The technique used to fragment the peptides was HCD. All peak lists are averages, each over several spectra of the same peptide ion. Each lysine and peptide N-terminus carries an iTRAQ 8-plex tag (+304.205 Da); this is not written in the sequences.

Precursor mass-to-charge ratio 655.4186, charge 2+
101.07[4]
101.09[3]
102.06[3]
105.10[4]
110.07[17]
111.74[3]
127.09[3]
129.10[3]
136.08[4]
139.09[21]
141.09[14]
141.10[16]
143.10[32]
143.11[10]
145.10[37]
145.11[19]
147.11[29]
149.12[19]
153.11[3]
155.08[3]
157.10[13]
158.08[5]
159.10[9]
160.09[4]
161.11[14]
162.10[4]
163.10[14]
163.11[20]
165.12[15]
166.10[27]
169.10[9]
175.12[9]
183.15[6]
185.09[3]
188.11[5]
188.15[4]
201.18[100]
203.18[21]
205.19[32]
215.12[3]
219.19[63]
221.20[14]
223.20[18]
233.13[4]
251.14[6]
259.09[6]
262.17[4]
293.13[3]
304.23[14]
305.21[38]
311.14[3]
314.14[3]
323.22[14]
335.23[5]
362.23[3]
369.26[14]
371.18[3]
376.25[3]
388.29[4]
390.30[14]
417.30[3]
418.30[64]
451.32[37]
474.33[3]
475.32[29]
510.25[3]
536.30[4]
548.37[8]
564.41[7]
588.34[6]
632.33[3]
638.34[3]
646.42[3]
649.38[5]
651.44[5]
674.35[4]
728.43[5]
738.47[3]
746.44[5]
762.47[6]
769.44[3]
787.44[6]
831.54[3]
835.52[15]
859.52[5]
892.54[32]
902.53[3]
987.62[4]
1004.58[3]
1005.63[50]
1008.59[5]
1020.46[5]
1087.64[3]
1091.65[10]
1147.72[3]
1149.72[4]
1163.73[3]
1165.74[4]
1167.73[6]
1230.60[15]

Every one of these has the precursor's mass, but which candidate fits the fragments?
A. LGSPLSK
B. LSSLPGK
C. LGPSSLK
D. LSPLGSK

LGPSSLK, candidate C.

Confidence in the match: 99%
Assigned peaks:
| m/z | ion |
|---|---|
| 305.21 | whole tag |
| 390.30 | a1 |
| 418.30 | b1 |
| 451.32 | y1 |
| 475.32 | b2 |
| 564.41 | y2 |
| 646.42 | p-H2O++ |
| 651.44 | y3 |
| 728.43 | b5-H2O |
| 738.47 | y4 |
| 746.44 | b5 |
| 831.54 | a6 |
| 835.52 | y5 |
| 859.52 | b6 |
| 892.54 | y6 |